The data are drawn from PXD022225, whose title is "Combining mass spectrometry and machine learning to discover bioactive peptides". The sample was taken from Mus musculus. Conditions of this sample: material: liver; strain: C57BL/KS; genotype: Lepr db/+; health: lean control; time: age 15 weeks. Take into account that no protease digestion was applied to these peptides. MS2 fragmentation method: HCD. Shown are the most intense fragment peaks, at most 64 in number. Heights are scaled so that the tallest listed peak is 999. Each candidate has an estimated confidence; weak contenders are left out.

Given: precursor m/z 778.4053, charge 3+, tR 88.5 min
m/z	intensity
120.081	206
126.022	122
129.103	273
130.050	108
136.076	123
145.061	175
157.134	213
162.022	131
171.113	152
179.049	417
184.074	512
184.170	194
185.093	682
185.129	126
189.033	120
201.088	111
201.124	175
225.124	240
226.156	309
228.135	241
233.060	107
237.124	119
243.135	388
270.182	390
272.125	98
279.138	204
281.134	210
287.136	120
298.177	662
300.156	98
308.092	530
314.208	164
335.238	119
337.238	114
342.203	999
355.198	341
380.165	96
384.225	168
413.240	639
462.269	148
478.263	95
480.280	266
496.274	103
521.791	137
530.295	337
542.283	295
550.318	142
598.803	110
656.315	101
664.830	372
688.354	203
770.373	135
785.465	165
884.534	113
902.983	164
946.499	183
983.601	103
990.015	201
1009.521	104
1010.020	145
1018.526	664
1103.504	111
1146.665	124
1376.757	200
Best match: [Acetyl]-AALGSSSQNVTEYVVRVPKNTA
How sure: 90%
Elemental formula: C100H165N29O35; Error: -3.5 ppm; Matched intensity: 32%; Bonds covered: 11 of 21; From protein: General transcription factor IIF subunit 1 (Gtf2f1, Q3THK3); Protein positions: 2-23; Neutral mass: 2332.194 Da
Peak identities:
  185.09 b2
  1018.53 y19^2
  298.18 b3
  270.18 a3
  355.20 b4
  530.30 y5
  990.02 y18^2
  1376.76 y12
  946.50 y17^2
  785.47 y7
  902.98 y16^2
  1010.02 y19-NH3^2
  1146.67 y10
  136.08 imm Y
  287.14 y3-H2O
  884.53 y8
  1009.52 y19-H2O^2
  983.60 y9